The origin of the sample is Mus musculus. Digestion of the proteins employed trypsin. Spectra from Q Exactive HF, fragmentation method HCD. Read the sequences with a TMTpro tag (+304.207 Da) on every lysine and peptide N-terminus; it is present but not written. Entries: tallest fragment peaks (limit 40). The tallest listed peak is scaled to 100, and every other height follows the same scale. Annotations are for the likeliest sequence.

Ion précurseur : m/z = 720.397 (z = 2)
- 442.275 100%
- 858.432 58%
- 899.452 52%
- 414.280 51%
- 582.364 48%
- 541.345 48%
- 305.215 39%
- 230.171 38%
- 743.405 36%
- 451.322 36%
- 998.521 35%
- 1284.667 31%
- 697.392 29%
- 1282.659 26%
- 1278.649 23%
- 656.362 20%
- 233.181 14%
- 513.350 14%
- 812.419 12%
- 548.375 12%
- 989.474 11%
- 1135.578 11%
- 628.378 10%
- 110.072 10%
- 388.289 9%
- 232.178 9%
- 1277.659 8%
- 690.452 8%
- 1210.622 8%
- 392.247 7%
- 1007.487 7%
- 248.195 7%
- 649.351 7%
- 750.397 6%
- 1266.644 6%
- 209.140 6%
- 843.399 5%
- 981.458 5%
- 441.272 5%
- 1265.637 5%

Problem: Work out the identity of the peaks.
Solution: y1 +K at 451.32 | y2 +M at 582.36 | y3 +D at 697.39 | y4 +D at 812.42 | y5 +S at 899.45 | y6 +V at 998.52 | b1 +H at 442.28 | b2 +V at 541.35 | b3 +S at 628.38 | b4 +D at 743.41 | b5 +D at 858.43 | b6 +M at 989.47 | a1 at 414.28 | a2 at 513.35 | imm. H at 110.07 | cleaved tag at 305.22

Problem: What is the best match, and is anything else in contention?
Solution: HVSDDMK 99%

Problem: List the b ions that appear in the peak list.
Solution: b1, b2, b3, b4, b5 and b6.

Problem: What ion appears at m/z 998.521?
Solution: m/z 998.521 is identified as y6, representing the last 6 residues (VSDDMK), charge 1+.

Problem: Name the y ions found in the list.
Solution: y1, y2, y3, y4, y5 and y6.

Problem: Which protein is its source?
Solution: Adenylyl cyclase-associated protein 1 (Cap1, P40124), residues 272 to 278.